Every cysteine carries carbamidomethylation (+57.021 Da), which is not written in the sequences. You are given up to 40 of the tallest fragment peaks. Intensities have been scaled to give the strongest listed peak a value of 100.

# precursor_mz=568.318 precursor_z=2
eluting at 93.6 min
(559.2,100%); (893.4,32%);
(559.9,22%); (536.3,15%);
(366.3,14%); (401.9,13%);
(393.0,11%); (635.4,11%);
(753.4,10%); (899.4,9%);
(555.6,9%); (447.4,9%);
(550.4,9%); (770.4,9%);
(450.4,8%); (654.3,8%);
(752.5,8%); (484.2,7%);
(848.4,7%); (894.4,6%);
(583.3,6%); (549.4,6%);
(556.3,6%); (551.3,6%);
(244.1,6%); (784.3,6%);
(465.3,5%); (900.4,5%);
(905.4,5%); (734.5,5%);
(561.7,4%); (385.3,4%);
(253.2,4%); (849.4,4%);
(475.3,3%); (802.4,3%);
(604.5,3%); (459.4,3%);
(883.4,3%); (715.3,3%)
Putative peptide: QLCVVAVLPH [99%]
Modifications: only the fixed ones
Chemical formula: C51H86N14O13S
Share of listed intensity explained: 52%
Backbone bonds with an ion: 6 of 9
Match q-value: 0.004
Precursor neutral mass: 1134.621 Da
Termini: one end was not made by the enzyme
Order not fixed by the main ion series: Q1-C3, P9-H10
Annotated peaks: y2 (253.2), y3 (366.3), b3-NH3 (385.3), y4 (465.3), b4-NH3 (484.2), y5 (536.3), p-H2O++ (559.2), b5-NH3 (583.3), y6 (635.4), b6-NH3 (654.3), y7 (734.5), b7-H2O (752.5), b7-NH3 (753.4), b7 (770.4), b8 (883.4)

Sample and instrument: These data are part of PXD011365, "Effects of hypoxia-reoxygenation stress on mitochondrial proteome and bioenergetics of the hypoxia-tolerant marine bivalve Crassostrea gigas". Species sampled: Magallana gigas. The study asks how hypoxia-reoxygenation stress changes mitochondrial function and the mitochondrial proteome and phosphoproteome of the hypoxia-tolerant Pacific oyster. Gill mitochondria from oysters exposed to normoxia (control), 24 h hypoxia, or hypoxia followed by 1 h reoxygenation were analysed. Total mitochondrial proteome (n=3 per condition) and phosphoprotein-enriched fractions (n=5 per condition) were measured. Sample conditions: material: gill mitochondria; extract: phosphoprotein-enriched mitochondrial proteins. Enzyme used for proteolysis: trypsin. Fragmentation method: CID. Low-resolution MS/MS; allow 0.5 m/z on fragment masses.